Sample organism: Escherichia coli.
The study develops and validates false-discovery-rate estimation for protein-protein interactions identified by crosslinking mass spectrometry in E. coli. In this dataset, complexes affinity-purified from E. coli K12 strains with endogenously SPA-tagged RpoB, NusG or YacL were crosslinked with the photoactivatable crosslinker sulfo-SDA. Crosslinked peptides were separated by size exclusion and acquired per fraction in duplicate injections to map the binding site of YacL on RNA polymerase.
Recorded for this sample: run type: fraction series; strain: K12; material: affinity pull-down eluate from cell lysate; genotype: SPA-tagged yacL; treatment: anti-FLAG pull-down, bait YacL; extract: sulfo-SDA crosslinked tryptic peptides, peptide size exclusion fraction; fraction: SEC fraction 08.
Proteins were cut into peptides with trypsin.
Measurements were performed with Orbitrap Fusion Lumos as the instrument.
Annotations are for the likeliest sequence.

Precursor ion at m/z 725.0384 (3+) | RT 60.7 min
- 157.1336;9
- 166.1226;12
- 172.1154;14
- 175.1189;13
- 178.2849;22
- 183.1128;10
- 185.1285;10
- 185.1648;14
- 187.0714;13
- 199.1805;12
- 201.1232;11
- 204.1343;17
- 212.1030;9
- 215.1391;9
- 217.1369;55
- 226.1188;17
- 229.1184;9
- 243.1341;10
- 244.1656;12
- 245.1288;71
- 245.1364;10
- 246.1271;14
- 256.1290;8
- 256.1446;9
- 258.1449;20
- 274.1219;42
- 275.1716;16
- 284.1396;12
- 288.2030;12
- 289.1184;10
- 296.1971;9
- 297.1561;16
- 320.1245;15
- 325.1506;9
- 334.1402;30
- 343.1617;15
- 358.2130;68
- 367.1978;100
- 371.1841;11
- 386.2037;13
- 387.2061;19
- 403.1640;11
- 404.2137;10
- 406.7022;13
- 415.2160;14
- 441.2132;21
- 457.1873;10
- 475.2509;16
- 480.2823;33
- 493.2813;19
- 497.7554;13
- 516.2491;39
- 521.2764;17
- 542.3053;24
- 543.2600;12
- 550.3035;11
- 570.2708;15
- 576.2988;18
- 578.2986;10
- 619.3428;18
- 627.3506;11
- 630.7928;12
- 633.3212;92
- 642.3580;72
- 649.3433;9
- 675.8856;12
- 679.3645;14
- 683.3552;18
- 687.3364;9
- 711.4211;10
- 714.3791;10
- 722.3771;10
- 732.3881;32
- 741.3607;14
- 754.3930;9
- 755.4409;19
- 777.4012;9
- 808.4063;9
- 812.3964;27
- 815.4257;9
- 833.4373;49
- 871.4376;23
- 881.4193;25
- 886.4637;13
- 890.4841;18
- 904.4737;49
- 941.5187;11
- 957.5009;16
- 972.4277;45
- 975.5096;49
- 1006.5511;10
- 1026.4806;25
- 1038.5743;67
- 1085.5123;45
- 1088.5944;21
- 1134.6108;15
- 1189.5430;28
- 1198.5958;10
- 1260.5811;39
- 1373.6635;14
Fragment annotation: 275.1716 = y2 +QK, 404.2137 = y3 +E, 475.2509 = y4 +A, 576.2988 = y5 +T, 633.3212 = y6 +G, 732.3881 = y7 +V, 833.4373 = y8 +T, 904.4737 = y9 +A, 975.5096 = y10 +A, 1088.5944 = y11 +L, 274.1219 = b2 +IC(+57.02), 387.2061 = b3 +L, 516.2491 = b4 +E, 741.3607 = b6 +PQ, 812.3964 = b7 +A, 972.4277 = b8 +C(+57.02), 1085.5123 = b9 +L, 1198.5958 = b10 +L, 258.1449 = y2-NH3, 386.2037 = y3-H2O, 714.3791 = y7-H2O, 815.4257 = y8-H2O, 886.4637 = y9-H2O, 957.5009 = y10-H2O, 246.1271 = a2, 297.1561 = int(PQA), 403.1640 = int(C(+57.02)LE), 457.1873 = int(PQAC(+57.02)), 570.2708 = int(PQAC(+57.02)L), 683.3552 = int(PQAC(+57.02)LL)
Rank 1: IC(+57.02)LEPQAC(+57.02)LLAATVGTAEQK
Match confidence: 99%
Chemical formula: C92H157N25O31S2; Calculated monoisotopic mass: 2172.0919 Da; Mass error: +0.7 ppm; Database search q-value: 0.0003; Source protein: Uncharacterized HTH-type transcriptional regulator YieP (yieP, P31475); Residues: 112-131; Organism: Escherichia coli; Neutral mass: 2172.093 Da; Order not fixed by the main ion series: I1-C2, P5-Q6, Q19-K20